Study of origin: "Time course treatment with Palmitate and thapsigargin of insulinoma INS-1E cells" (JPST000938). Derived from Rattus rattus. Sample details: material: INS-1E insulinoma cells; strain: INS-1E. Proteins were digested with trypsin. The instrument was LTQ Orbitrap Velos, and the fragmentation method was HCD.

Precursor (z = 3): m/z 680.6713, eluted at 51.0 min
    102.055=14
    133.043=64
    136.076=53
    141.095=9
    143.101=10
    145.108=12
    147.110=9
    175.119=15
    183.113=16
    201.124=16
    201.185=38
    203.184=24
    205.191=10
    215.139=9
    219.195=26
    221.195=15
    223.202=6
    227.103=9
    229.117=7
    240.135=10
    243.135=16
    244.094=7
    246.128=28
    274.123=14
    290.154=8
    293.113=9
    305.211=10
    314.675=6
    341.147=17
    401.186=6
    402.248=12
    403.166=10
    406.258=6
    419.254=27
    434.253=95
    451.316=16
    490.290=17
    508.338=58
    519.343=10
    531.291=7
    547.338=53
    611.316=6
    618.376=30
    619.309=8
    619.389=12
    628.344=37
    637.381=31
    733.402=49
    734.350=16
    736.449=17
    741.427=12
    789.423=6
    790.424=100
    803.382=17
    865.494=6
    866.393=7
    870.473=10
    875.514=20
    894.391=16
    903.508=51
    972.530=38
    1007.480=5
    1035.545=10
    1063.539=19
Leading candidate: [iTRAQ8plex]-NAEDC[Carbamidomethyl]LYELPENIR - almost certain, 99%
Chemical formula: C80[13C]7H138N23[15N]O30S; Theoretical neutral mass: 2038.9937 Da; Precursor error: -0.8 ppm; Share of listed intensity explained: 24%; Bond coverage: 10 of 13; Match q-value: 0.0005; Neutral mass: 2038.992 Da
Peak assignments:
m/z 175.119: y1
m/z 402.248: y3
m/z 531.291: y4
m/z 628.344: y5
m/z 314.675: y5²⁺
m/z 741.427: y6
m/z 870.473: y7
m/z 419.254: b1
m/z 490.290: b2
m/z 894.391: b5
m/z 1007.480: b6
m/z 611.316: y5-NH3
m/z 866.393: a5
m/z 102.055: immonium E
m/z 133.043: immonium C(cam)
m/z 136.076: immonium Y
m/z 305.211: intact tag
Probably co-isolated: [iTRAQ8plex]-EIADGLC[Carbamidomethyl]LEVEGK[iTRAQ8plex] (3+, m/z 681.04): y1 451.316, y2 508.338, b2 547.338, b3 618.376, y3 637.381, b4 733.402, y4 736.449, b5 790.424, y5 865.494, b6 903.508, b7 1063.539